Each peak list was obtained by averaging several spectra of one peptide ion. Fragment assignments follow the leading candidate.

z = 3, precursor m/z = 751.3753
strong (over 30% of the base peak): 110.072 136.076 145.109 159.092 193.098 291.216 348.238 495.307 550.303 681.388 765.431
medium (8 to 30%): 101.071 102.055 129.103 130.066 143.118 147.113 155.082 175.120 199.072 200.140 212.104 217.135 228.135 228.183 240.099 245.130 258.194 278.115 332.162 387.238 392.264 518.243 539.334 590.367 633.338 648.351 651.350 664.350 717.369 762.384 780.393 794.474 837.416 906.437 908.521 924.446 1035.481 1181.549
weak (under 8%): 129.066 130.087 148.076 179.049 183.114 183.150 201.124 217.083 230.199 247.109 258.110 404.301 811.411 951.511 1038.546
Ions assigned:
- 101.071: Q immonium
- 102.055: E immonium
- 136.076: Y immonium
- 145.109: whole tag
- 159.092: W immonium
- 199.072: internal-SE-H2O
- 200.140: internal-NI-CO
- 217.083: internal-SE
- 228.135: internal-NI
- 230.199: a1
- 240.099: internal-EQ-H2O
- 258.110: internal-EQ
- 258.194: b1
- 278.115: internal-YN
- 291.216: y1
- 348.238: y2
- 387.238: b2
- 495.307: y3
- 550.303: b3
- 633.338: b4-H2O
- 651.350: b4
- 681.388: y4
- 762.384: b5-H2O
- 780.393: b5
- 794.474: y5
- 837.416: b6
- 906.437: b7-H2O
- 908.521: y6
- 924.446: b7
- 1035.481: b8-H2O
- 1181.549: b9
Possible peptides:
- [iTRAQ4plex]-IEYTEGSEQYNIWFGK[iTRAQ4plex] (99%)
Modified residues: an iTRAQ 4-plex tag on the N-terminus and an iTRAQ 4-plex tag on K16
Chemical formula: C99[13C]6H150N22[15N]2O31
Matched intensity: 67%
Bonds covered: 14 of 15
Order taken from the database: E8-Q9

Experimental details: This sample is of Plasmodium falciparum origin. The data were collected using HCD fragmentation.